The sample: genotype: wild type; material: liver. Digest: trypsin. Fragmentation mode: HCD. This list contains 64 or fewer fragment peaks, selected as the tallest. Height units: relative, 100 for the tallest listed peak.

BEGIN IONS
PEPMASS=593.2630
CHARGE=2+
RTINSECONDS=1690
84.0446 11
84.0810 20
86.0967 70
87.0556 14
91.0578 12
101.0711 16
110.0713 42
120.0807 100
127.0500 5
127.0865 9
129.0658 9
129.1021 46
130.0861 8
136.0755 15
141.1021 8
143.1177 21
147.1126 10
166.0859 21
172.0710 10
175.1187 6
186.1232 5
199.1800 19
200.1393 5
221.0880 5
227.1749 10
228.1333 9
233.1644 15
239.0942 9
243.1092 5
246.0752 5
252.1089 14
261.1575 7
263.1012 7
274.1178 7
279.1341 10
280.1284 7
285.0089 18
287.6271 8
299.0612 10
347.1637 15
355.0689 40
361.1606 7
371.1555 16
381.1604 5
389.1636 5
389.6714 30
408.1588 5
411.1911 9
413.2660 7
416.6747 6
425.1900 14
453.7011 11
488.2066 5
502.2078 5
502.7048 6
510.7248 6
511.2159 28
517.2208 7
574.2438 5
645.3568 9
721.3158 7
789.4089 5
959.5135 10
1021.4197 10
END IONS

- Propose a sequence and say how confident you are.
    HNHQGFGAGNF - 0.99

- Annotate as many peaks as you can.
  120.0807 = immonium F; 110.0713 = immonium H; 389.6714 = b7++; 166.0859 = y1; 101.0711 = immonium Q; 371.1555 = b3-H2O; 252.1089 = b2; 87.0556 = immonium N; 425.1900 = b8++; 84.0446 = immonium Q-NH3; 453.7011 = b9++; 287.6271 = b5++; 721.3158 = b6; 263.1012 = y2-NH3; 517.2208 = b4; 280.1284 = y2; 361.1606 = b6++; 502.7048 = b10-NH3++ isotope; 416.6747 = b8-NH3++; 510.7248 = b10++; 389.1636 = b3; 381.1604 = b7-NH3++; 502.2078 = b10-NH3++; 574.2438 = b5; 243.1092 = int. AGN